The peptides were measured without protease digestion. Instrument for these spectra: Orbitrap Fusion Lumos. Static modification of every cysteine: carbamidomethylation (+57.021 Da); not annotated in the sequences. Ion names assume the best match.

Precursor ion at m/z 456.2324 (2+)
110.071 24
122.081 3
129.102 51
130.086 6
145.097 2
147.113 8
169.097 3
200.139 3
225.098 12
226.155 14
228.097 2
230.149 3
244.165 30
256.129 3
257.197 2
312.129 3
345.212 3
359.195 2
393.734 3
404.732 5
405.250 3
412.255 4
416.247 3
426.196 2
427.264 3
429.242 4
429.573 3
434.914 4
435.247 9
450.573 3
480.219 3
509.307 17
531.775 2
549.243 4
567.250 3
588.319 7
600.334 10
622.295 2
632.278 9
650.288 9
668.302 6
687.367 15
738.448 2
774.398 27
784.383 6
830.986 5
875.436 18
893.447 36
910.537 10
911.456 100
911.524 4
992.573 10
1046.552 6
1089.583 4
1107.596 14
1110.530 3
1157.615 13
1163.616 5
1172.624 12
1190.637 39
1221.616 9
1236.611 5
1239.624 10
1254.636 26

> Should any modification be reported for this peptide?
The answer is no.

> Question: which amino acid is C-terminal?
K, lysine.

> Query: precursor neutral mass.
Take the m/z, subtract 1.00728, multiply what remains by 2, and you get 910.450 Da.

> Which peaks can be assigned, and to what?
911.46: p | 129.10: y1-H2O | 244.17: y2 | 774.40: y8 | 110.07: H immonium | 687.37: y7 | 226.16: y2-H2O | 225.10: b2 | 600.33: y6 | 650.29: b7-H2O | 147.11: y1 | 668.30: b7 | 130.09: y1-NH3 | 549.24: b6-H2O | 345.21: y3 | 312.13: b3 | 567.25: b6 | 480.22: b5 | 256.13: SPA internal

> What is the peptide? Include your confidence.
HSSPASTPK (confident, 99%)

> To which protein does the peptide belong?
Genetic suppressor element 1 (GSE1, Q14687), residues 93 to 101.

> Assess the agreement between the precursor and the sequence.
The calculated value is m/z 456.2327, and the resulting error is -0.7 ppm.